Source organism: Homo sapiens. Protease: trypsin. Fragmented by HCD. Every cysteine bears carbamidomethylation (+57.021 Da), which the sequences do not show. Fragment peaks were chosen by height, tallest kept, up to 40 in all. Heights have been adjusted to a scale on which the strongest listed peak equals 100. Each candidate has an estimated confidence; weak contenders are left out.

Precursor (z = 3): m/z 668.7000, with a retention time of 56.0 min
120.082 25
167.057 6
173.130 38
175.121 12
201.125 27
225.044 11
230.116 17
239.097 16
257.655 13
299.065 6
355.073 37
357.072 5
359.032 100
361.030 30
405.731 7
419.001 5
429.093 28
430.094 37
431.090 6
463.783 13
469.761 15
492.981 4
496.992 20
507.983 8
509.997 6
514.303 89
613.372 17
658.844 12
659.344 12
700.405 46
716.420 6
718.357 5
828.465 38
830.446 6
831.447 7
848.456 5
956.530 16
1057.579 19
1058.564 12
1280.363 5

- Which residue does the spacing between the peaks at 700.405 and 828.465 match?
  Observed 128.060, residue mass 128.059, matched to glutamine (Q).

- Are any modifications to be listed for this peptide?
  No modification to report.

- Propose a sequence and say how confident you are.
  SLFTNTALVTQQSVPIER [99%]

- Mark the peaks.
  y1 = 175.121, y4 = 514.303, y4++ = 257.655, y5 = 613.372, y6 = 700.405, y7 = 828.465, y8 = 956.530, y9 = 1057.579, b2 = 201.125, b8 = 848.456, y7-H2O++ = 405.731, y8-H2O++ = 469.761, b8-H2O = 830.446, a2 = 173.130, internal TQ = 230.116, immonium F = 120.082

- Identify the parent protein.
  Zinc finger protein 354C (ZNF354C, Q86Y25), residues 168 to 185.

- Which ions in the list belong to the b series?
  b2 and b8.

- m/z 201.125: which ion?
  m/z 201.125 is b2: the first 2 residues (SL), charge 1+.

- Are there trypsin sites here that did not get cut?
  No missed sites.